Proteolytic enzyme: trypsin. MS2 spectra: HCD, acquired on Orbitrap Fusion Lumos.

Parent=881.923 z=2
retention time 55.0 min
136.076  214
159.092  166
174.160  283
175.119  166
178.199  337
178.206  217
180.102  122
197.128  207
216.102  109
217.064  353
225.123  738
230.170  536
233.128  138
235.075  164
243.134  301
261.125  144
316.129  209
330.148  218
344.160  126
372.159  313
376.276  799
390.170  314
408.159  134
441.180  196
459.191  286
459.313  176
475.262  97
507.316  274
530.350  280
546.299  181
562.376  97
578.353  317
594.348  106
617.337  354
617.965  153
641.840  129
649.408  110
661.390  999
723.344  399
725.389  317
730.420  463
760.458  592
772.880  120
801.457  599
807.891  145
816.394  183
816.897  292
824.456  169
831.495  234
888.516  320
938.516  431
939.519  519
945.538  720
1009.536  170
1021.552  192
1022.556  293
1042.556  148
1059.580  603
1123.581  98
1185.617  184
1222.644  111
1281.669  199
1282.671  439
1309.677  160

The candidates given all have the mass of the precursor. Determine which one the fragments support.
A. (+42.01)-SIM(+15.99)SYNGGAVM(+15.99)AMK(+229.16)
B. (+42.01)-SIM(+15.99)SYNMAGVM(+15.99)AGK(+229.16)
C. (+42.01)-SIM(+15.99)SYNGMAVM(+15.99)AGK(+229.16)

A, (+42.01)-SIM(+15.99)SYNGGAVM(+15.99)AMK(+229.16). b and y ions that find a matching peak: 9 for A, 5 for B and 5 for C.

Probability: 98%
Explained peaks:
661.390: y4-CH4SO
376.276: y1
225.123: b2-H2O
945.538: y8-CH4SO
1059.580: y9-CH4SO
760.458: y5-CH4SO
230.170: cleaved tag
888.516: y7-CH4SO
725.389: y4
578.353: y3
390.170: b3
372.159: b3-H2O
243.134: b2
459.191: b4-H2O
507.316: y2
831.495: y6-CH4SO
136.076: imm(Y)
1009.536: y8
824.456: y5
1309.677: y11-CH4SO
1222.644: y10-CH4SO
1123.581: y9